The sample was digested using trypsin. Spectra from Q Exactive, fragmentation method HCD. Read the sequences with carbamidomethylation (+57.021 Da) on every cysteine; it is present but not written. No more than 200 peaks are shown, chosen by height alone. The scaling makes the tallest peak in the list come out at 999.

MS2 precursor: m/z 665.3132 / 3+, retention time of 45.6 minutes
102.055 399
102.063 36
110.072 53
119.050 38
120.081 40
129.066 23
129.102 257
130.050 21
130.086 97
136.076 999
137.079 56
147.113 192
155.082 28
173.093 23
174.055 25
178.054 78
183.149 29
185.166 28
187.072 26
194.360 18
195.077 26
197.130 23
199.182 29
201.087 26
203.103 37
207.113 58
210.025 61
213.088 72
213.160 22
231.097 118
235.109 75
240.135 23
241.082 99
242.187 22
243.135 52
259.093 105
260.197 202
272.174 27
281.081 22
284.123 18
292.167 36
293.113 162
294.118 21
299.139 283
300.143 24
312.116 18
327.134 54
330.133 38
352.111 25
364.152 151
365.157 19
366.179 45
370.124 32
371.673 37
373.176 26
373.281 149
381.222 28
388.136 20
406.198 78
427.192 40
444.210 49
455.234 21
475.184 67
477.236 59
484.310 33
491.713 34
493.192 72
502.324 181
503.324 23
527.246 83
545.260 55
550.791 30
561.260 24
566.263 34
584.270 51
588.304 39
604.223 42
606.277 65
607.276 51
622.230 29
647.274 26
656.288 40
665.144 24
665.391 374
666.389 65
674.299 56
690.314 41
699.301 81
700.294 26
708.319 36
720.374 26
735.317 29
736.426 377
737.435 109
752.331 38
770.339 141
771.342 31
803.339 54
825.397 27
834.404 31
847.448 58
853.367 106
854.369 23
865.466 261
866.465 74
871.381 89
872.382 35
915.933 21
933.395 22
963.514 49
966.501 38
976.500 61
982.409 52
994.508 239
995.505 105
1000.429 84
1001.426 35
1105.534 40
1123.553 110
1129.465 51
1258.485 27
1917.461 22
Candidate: YYKEDATEEEAYEILK
Probability correct: 0.99
Formula: C90H132N18O33
Bond coverage: 14 of 15
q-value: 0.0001
Order not fixed by the main ion series: A11-Y12
Labelled peaks: immonium E at 102.055, y1-18 at 129.102, y1-17 at 130.086, immonium Y at 136.076, immonium Y 13C at 137.079, y1 at 147.113, internal AT-18 at 155.082, internal AT at 173.093, internal DA at 187.072, internal EA at 201.087, internal TE-28 at 203.103, internal AY-28 at 207.113, internal TE-18 at 213.088, internal TE at 231.097, internal AY at 235.109, internal EE-18 at 241.082, y2-18 at 242.187, internal EI at 243.135, internal EE at 259.093, y2 at 260.197, b4-17^2 at 284.123, internal YK at 292.167, internal YE at 293.113, internal YE 13C at 294.118, a2 at 299.139, a2 13C at 300.143, b2 at 327.134, internal EAY at 364.152, internal EAY 13C at 365.157, internal EEE-18 at 370.124, y3 at 373.281, internal EEE at 388.136, internal YEI at 406.198, b7-18^2 at 427.192, internal KEDA at 444.210, b3 at 455.234, internal AYEI at 477.236, y4-18 at 484.310, b8-18^2 at 491.713, internal EEAY at 493.192, y4 at 502.324, y4 13C at 503.324, b4-18 at 566.263, b4 at 584.270, b5 at 699.301, y6 at 736.426, y6 13C at 737.435, b6-18 at 752.331, b6 at 770.339, b6 13C at 771.342, y14-18^2 at 825.397, y14^2 at 834.404, y7-18 at 847.448, b7-18 at 853.367, b7-18 13C at 854.369, y7 at 865.466, y7 13C at 866.465, b7 at 871.381, b7 13C at 872.382, y15^2 at 915.933, y8-18 at 976.500, b8-18 at 982.409, y8 at 994.508, y8 13C at 995.505, b8 at 1000.429, b8 13C at 1001.426, y9-18 at 1105.534, y9 at 1123.553, b9 at 1129.465